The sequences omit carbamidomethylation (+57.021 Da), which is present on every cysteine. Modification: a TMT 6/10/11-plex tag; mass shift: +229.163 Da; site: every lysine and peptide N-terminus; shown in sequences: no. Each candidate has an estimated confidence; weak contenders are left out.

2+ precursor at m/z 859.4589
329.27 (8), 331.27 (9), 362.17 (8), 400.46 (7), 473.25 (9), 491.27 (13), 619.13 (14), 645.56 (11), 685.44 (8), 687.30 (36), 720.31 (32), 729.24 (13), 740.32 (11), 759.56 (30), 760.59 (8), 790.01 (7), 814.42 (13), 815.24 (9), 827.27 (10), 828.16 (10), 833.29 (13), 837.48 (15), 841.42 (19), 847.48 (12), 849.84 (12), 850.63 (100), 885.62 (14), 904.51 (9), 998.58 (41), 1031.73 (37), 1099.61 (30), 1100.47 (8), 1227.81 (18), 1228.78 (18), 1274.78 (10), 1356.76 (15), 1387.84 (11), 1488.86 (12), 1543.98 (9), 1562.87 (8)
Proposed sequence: TLQDQLTAQWER (almost certain, 99%)
Modified residues: only the fixed ones; Theoretical neutral mass: 1716.8998 Da; Precursor error: +2.0 ppm; Backbone bonds with an ion: 4 of 11; Protein match: Uncharacterized protein (PAPYR_629, A0ABQ8UZ27); Protein positions: 1077-1088; Precursor neutral mass: 1716.903 Da; Order not shown by the fragments: Q3-D4, Q5-E11
Identified fragments:
1031.73 y(8)
1274.78 y(10)
1387.84 y(11)
331.27 b(1)
687.30 b(4)
1543.98 b(11)
473.25 y(3)-17
885.62 y(7)-18
685.44 y(11)-18^2
850.63 precursor-18^2

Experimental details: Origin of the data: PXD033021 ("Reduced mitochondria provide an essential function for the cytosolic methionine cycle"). Source species: Paratrimastix pyriformis. Sample conditions: material: cells; tmt channels: differential centrifugation subcellular fractions (LOPIT). Protease: trypsin. Measured on Orbitrap Fusion (CID). MS2 resolution: low (0.5 m/z tolerance).